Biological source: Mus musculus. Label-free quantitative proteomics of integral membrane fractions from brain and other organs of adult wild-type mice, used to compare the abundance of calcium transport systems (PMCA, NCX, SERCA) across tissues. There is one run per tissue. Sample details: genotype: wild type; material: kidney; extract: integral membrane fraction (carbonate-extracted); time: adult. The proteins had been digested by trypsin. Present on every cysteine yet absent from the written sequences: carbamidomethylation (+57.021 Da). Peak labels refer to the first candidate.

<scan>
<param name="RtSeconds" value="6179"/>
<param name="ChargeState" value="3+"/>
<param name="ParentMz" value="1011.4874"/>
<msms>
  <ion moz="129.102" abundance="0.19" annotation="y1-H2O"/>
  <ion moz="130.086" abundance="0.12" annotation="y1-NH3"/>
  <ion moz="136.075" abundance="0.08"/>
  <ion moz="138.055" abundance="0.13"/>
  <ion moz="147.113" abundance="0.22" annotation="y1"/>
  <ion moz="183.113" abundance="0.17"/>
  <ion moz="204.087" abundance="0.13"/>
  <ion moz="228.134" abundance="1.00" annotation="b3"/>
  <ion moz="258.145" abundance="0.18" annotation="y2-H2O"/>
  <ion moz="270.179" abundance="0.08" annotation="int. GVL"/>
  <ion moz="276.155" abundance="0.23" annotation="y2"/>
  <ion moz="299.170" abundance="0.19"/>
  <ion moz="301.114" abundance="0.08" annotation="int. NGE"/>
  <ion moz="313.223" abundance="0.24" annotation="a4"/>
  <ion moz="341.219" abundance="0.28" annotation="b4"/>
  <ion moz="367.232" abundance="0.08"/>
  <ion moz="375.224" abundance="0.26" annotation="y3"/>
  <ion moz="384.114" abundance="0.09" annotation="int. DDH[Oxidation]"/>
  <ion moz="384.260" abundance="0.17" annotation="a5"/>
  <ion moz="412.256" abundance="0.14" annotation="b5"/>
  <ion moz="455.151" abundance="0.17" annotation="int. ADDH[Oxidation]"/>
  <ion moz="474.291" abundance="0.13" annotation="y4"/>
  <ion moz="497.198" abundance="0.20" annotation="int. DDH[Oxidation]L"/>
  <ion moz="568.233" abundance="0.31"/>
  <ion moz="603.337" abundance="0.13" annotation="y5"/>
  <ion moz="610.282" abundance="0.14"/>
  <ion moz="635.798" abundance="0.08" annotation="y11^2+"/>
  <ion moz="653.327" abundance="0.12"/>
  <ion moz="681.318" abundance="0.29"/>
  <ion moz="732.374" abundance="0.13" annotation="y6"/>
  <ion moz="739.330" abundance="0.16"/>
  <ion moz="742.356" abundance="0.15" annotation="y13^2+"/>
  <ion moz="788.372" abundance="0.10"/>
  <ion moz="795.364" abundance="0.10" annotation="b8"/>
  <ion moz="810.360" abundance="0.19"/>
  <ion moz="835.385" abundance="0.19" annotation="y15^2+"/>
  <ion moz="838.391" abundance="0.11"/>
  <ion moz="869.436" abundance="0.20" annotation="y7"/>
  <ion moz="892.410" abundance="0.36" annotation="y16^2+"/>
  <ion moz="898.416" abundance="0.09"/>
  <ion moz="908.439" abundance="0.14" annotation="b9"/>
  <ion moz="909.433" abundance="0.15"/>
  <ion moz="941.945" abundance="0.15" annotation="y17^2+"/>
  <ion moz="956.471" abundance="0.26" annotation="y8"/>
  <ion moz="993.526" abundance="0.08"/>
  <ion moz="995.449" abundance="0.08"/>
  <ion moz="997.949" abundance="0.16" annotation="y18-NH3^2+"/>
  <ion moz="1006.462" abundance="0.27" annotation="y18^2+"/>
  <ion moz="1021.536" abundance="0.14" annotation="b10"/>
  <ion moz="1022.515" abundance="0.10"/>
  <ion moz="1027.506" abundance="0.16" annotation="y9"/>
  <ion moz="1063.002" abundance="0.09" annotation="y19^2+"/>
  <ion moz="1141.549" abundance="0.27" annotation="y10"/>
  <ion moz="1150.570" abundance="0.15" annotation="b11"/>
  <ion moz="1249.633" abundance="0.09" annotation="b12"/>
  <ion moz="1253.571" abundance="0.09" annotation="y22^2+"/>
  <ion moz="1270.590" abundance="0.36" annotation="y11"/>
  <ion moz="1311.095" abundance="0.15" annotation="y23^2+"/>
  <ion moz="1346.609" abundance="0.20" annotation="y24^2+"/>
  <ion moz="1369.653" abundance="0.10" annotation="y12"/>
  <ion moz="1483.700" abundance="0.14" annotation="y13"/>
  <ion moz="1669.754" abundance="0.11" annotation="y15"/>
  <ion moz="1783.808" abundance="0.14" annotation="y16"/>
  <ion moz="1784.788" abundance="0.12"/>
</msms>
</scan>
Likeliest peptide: AGVLADDH[Oxidation]LIEVNGENVENASHEEVVEK
How sure: favoured, 70%
Observed mass: 3031.440 Da